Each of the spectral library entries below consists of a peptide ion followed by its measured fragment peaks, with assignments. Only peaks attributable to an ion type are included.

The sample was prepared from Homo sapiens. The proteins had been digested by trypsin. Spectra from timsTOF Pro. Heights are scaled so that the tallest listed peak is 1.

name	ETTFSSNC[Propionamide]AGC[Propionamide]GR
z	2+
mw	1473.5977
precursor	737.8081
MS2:
231.095,0.04[b2+] 314.137,0.14[b3-H2O+] 332.146,0.07[b3+] 406.189,0.06[y3+] 446.675,0.02[y8-NH3++] 461.200,0.09[b4-H2O+] 463.211,0.43[y4+] 479.213,0.03[b4+]
498.707,0.03[y9++] 499.206,0.03[y9++ isotope] 534.241,0.10[y5+] 548.237,0.10[b5-H2O+] 566.247,0.03[b5+] 572.238,0.02[y10++] 613.763,0.06[y11-H2O++] 622.773,0.05[y11++]
635.272,0.04[b6-H2O+] 673.281,0.02[y12++] 708.290,0.27[y6+] 749.312,0.03[b7-H2O+] 822.338,0.41[y7+] 891.342,0.04[y8-H2O+] 909.364,0.52[y8+] 923.357,0.10[b8-H2O+]
941.361,0.02[b8+] 978.383,0.04[y9-H2O+] 979.376,0.08[y9-NH3+] 996.398,1.00[y9+] 1143.463,0.29[y10+] 1227.508,0.08[y11-NH3+] 1244.507,0.22[y11+] 1474.604,0.08[parent+]
Assignment confidence: 0.99

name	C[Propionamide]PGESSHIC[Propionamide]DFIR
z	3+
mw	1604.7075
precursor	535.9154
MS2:
312.130,0.07[internal SSH] 435.273,0.21[y3+] 533.268,0.05[y4-NH3+] 550.298,0.10[y4+] 595.246,0.06[internal PGESSH] 630.299,0.05[y10-H2O++] 630.797,0.05[y10-NH3++] 707.323,0.05[y5-NH3+]
724.343,1.00[y5+] 769.294,0.07[b7+] 837.432,0.35[y6+] 974.487,0.48[y7+] 1061.525,0.22[y8+] 1148.546,0.32[y9+] 1334.617,0.68[y11+] 1431.673,0.51[y12+]
Assignment confidence: 0.99

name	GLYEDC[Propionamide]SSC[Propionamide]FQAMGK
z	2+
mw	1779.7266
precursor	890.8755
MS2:
334.176,0.31[b3+] 335.178,0.53[y3+] 406.210,0.90[y4+] 408.142,0.26[internal YED] 428.203,0.10[y7++] 435.225,0.33[a4+] 463.219,0.42[b4+] 517.237,0.10[y5-NH3+]
534.275,0.31[y5+] 578.244,0.45[b5+] 582.188,0.11[internal YEDC[Propionamide]] 593.255,0.12[y10-H2O++] 659.766,0.11[y11++] 681.347,0.47[y6+] 724.288,0.18[y12++] 752.296,0.10[b6+]
796.814,0.24[y13-H2O++] 838.363,0.15[y7-NH3+] 855.384,0.65[y7+] 862.363,0.12[y14++] 942.419,1.00[y8+] 1029.454,0.75[y9+] 1203.492,0.88[y10+] 1247.464,0.12[b10+]
1318.511,0.22[y11+] 1375.513,0.19[b11+] 1430.550,0.21[y12-NH3+] 1447.553,0.12[y12+] 1610.635,0.60[y13+] 1780.732,0.96[parent+]
Assignment confidence: 0.99